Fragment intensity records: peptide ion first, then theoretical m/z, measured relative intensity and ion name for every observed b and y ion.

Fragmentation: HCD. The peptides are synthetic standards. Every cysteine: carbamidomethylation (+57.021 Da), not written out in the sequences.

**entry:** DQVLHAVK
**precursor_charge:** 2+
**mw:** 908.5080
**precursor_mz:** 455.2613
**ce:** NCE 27
m/z	интенсивность	отнесение
147.113	305	y1
244.093	999	b2
246.181	69	y2
284.184	16	y5²⁺
297.156	18	b5²⁺
317.218	195	y3
332.674	26	b6²⁺
333.719	35	y6²⁺
343.161	252	b3
397.748	85	y7²⁺
454.277	320	y4
456.245	34	b4
567.361	595	y5
593.304	61	b5
664.341	150	b6
666.430	799	y6
763.410	179	b7
//

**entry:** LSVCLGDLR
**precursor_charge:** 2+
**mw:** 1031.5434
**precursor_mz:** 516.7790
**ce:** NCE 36
m/z	интенсивность	отнесение
175.119	104	y1
201.123	205	b2
288.203	999	y2
300.192	10	b3
367.187	47	y6²⁺
403.230	27	y3
416.721	6	y7²⁺
460.251	280	y4
573.336	380	y5
733.366	725	y6
832.435	305	y7
919.467	320	y8
//

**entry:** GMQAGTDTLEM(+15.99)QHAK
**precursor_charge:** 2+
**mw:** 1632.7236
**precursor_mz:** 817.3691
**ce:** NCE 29
m/z	интенсивность	отнесение
147.113	68	y1
189.069	310	b2
218.150	322	y2
317.128	882	b3
355.209	400	y3
388.165	345	b4
483.267	109	y4
623.790	132	y11²⁺
630.303	313	y5
659.309	422	y12²⁺
723.338	341	y13²⁺
759.345	496	y6
973.477	362	y8
1088.504	455	y9
1189.552	319	y10
1246.573	999	y11
1317.610	513	y12
//

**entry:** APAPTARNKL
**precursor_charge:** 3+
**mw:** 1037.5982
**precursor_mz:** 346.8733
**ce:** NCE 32
m/z	интенсивность	отнесение
132.102	62	y1
169.097	497	b2
240.134	16	b3
260.197	32	y2
301.193	9	y5²⁺
351.716	62	y6²⁺
374.240	14	y3
400.243	831	y7²⁺
435.761	131	y8²⁺
530.341	46	y4
601.378	356	y5
702.426	999	y6
799.478	579	y7
870.516	114	y8
//

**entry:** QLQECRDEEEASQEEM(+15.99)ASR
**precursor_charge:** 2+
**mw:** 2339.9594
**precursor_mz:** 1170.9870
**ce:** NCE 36
m/z	интенсивность	отнесение
175.119	999	y1
242.150	232	b2
262.151	289	y2
333.188	559	y3
370.208	189	b3
815.383	263	b6
930.410	687	b7
1059.452	523	b8
1153.479	577	y10
1188.495	291	b9
1317.538	265	b10
//

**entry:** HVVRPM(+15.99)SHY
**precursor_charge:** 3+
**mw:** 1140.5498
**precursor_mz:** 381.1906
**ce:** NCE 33
m/z	интенсивность	отнесение
182.081	900	y1
237.135	999	b2
246.656	231	b4²⁺
319.140	336	y2
336.203	245	b3
368.700	96	b6²⁺
406.172	154	y3
412.216	215	b7²⁺
453.219	85	y7²⁺
480.745	67	b8²⁺
492.304	60	b4
502.753	151	y8²⁺
650.260	94	y5
823.424	152	b7
//

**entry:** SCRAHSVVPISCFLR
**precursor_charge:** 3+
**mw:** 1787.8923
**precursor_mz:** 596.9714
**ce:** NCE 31
m/z	интенсивность	отнесение
175.119	48	y1
288.203	10	y2
306.637	70	b5²⁺
350.153	442	b6²⁺
399.687	479	b7²⁺
446.739	305	y7²⁺
449.222	228	b8²⁺
497.748	20	b9²⁺
595.302	43	y4
612.267	48	b5
682.334	291	y5
699.299	69	b6
795.418	120	y6
798.368	128	b7
892.471	999	y7
897.436	240	b8
991.539	96	y8
//

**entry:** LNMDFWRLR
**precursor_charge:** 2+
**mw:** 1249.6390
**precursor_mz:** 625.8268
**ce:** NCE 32
m/z	интенсивность	отнесение
175.119	440	y1
228.134	371	b2
288.203	114	y2
359.175	29	b3
389.230	999	y5²⁺
444.304	27	y3
446.743	56	y6²⁺
474.202	60	b4
512.263	125	y7²⁺
569.285	247	y8²⁺
630.383	51	y4
777.452	78	y5
892.479	49	y6
963.451	157	b7
1023.519	67	y7
1076.535	79	b8
//